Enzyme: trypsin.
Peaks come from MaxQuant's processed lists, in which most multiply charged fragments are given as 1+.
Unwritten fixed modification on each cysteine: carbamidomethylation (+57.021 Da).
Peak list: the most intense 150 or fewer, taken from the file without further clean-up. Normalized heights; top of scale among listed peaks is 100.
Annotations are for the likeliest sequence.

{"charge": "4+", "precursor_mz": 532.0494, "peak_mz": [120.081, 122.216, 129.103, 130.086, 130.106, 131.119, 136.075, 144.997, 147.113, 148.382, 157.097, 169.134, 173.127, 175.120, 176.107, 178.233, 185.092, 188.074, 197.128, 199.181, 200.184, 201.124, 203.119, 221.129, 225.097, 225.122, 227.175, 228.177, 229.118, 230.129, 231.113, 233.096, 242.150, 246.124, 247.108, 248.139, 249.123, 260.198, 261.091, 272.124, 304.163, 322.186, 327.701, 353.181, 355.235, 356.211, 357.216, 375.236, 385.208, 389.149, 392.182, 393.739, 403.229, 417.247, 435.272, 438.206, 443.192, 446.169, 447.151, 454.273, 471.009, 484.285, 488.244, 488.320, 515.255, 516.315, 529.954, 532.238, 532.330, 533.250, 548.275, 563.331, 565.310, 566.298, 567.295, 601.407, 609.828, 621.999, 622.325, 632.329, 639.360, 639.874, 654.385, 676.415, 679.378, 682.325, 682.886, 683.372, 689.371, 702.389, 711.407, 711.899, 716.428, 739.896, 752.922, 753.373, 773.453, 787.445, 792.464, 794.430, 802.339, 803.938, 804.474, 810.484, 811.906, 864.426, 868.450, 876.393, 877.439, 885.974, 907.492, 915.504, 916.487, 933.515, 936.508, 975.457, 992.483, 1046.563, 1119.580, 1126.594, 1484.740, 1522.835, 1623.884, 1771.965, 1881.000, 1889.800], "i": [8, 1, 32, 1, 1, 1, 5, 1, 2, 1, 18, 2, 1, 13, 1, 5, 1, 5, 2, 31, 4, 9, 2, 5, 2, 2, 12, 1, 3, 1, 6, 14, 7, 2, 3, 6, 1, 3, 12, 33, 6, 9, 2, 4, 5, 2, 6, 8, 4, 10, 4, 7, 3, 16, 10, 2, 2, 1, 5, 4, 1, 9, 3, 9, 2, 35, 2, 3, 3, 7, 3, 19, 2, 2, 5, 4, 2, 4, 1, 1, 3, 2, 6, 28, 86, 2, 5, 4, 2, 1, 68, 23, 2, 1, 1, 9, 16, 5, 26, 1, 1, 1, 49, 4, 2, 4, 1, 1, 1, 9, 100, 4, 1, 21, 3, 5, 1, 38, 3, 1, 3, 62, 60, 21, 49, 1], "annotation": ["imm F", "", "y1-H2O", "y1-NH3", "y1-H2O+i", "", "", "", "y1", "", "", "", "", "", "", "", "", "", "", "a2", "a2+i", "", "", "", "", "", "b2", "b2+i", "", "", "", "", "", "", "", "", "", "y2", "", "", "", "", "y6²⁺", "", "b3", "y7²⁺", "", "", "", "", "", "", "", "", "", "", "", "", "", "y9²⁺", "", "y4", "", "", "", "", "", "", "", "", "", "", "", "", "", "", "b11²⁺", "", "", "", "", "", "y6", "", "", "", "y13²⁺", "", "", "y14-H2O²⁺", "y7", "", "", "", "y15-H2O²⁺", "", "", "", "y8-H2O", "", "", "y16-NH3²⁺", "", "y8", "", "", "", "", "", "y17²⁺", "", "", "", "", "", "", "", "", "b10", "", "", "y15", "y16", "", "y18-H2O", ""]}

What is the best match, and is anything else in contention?
LLQFTTGSDRVPVGGLSHLK
Confidence: high, 99%

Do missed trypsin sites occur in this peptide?
1 (after R10).